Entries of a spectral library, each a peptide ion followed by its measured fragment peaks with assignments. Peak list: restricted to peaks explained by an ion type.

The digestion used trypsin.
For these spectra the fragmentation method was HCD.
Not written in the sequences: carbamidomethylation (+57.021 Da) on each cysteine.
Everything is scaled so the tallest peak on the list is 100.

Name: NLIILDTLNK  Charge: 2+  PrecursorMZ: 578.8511
129.102 77 y1-H2O
130.086 29 y1-NH3
147.113 89 y1
200.140 100 a2
228.134 50 b2
261.157 17 y2
330.164 8 internal-LDT
341.217 28 b3
475.284 14 y4
590.320 14 y5
703.398 30 y6
816.480 38 y7
929.570 24 y8
Match confidence: 0.99

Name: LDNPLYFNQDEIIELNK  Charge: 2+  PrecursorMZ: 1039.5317
183.149 37 internal-PL-CO
211.145 34 internal-PL
229.117 25 b2
261.157 31 y2
343.162 46 b3
374.241 20 y3
423.189 28 b4-NH3
440.213 32 b4
503.284 57 y4
536.270 21 b5-NH3
616.367 30 y5
729.440 19 y6
1101.599 18 y9
1215.617 64 y10
1362.693 100 y11
1525.746 65 y12
1526.752 71 y12 isotope
Match confidence: 0.99

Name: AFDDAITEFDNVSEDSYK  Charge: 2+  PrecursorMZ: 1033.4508
191.118 37 a2
219.113 18 b2
263.103 7 internal-FD
300.157 8 internal-DAI
302.099 33 internal-DDA
310.177 6 y2
334.141 13 b3
378.128 16 internal-FDD
397.213 10 y3
415.182 9 internal-DDAI
431.155 10 b4-H2O
449.168 27 b4
492.209 18 a5
502.190 6 b5-H2O
512.236 18 y4
520.205 43 b5
605.293 7 a6
633.289 7 b6
641.278 13 y5
728.310 52 y6
827.378 10 y7
941.423 23 y8
1056.451 24 y9
1203.520 42 y10
1332.565 27 y11
1415.592 7 y12-H2O
1433.612 100 y12
1546.694 25 y13
1617.726 6 y14
Match confidence: 0.99

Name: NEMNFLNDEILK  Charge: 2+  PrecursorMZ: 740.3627
216.098 74 a2
226.083 33 b2-H2O
244.093 100 b2
260.198 33 y2
375.133 26 b3
731.394 41 y6
844.480 55 y7
991.552 43 y8
1105.589 49 y9
1236.628 36 y10
Match confidence: 0.99